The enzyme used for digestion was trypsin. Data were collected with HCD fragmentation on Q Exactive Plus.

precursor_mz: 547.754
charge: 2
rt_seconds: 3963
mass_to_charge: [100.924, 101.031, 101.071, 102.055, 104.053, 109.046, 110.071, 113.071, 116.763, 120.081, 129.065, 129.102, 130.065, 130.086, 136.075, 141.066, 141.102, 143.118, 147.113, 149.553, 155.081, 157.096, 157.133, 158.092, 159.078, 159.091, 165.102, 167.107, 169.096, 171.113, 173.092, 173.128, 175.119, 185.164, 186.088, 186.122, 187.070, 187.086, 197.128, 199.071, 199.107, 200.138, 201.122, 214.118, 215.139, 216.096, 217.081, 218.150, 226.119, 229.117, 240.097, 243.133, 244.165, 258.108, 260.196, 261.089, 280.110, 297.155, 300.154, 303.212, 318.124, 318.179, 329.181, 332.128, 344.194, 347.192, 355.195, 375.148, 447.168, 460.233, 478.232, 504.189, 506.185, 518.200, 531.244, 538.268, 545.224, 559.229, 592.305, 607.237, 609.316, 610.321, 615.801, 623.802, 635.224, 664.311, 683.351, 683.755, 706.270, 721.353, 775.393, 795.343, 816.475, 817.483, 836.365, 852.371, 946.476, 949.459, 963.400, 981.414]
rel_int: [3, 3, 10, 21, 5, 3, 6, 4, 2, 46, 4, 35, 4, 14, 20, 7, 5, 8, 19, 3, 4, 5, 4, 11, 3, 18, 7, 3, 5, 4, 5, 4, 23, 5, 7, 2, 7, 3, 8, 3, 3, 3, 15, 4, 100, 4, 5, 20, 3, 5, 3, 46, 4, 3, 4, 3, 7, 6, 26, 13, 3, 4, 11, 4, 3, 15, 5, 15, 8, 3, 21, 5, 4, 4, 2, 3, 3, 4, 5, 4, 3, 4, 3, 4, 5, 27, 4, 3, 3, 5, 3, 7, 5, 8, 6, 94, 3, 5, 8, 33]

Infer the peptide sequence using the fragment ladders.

The uncharged mass of the precursor at m/z 547.754 (2+) is 1093.493 Da.

y ions read from the C-terminal end; the starting point is water plus a proton (19.018):
y1 147.113: +128.095 = K
y2 218.150: +71.037 = A
y3 347.192: +129.042 = E
y4 478.232: +131.040 = M
y5 664.311: +186.079 = W
y6 795.343: +131.032 = M
y7 852.371: +57.028 = G
y8 981.414: +129.043 = E
Intact peptide (MH+) less the final y ion: 113.09 = L/I

The b ladder begins at 1.007 (a proton) and is read from the N-terminus:
b2 243.133: +242.126 = a gap consistent with E + L/I, or K + N
b3 300.154: +57.021 = G

This spectrum was matched to LEGMWMEAK, which has a computed mass of 1093.494 Da. The steps do not tell L from I, so the letters chosen there are not shown by the ladders.

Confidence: 99%
Identified fragments: 215.139 [a2], 852.371 [y7], 243.133 [b2], 129.102 [y1-H2O], 981.414 [y8], 664.311 [y5], 300.154 [b3], 102.055 [E immonium], 478.232 [y4], 218.150 [y2], 147.113 [y1], 159.091 [W immonium], 347.192 [y3], 201.122 [y2-NH3], 375.148 [GMW internal], 130.086 [y1-NH3], 329.181 [y3-H2O], 963.400 [y8-H2O], 447.168 [WME internal], 795.343 [y6], 187.070 [EG internal], 504.189 [EGMW internal], 104.053 [M immonium], 332.128 [MEA internal], 506.185 [GMWM internal], 318.124 [MW internal], 159.078 [EG-CO internal], 261.089 [ME internal], 200.138 [y2-H2O]